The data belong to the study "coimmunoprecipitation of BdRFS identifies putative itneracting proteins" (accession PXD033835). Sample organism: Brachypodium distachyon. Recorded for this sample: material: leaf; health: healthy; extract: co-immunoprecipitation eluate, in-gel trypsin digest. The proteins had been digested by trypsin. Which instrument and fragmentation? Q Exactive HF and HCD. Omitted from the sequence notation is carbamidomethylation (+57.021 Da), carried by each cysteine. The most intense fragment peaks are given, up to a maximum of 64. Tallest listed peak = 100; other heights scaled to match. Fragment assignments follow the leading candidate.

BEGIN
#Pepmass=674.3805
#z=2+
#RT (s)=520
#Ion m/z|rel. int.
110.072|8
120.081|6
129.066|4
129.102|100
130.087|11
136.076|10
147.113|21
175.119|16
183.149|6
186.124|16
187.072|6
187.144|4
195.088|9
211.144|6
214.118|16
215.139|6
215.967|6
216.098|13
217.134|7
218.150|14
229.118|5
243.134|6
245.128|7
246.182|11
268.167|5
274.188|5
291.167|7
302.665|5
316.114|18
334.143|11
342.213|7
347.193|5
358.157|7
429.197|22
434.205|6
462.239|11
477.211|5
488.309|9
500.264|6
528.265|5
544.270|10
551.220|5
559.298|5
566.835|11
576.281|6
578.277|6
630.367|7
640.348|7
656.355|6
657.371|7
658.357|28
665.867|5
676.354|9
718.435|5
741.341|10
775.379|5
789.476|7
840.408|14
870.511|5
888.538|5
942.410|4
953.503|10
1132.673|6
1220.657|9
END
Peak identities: y1 (147.113); y2 (218.150); y6 (718.435); y7 (789.476); y8 (888.538); y10 (1132.673); y10++ (566.835); b2 (216.098); b5 (559.298); y1-H2O (129.102); y1-NH3 (130.087); b9-H2O++ (500.264); precursor-NH3++ (665.867); imm(H) (110.072); imm(F) (120.081)
Top candidate: TNPFVAHHLLAK
Confidence in the match: confident, 99%
Mods: none; Calculated mass: 1346.7459 Da; Bonds covered: 6 of 11; From protein: Small ribosomal subunit protein uS19c (rps19, B3TN90); Residues: 6-17; Protein's organism: Brachypodium distachyon; Residues the ladder does not order: T1-N2, P3-F4, H7-L10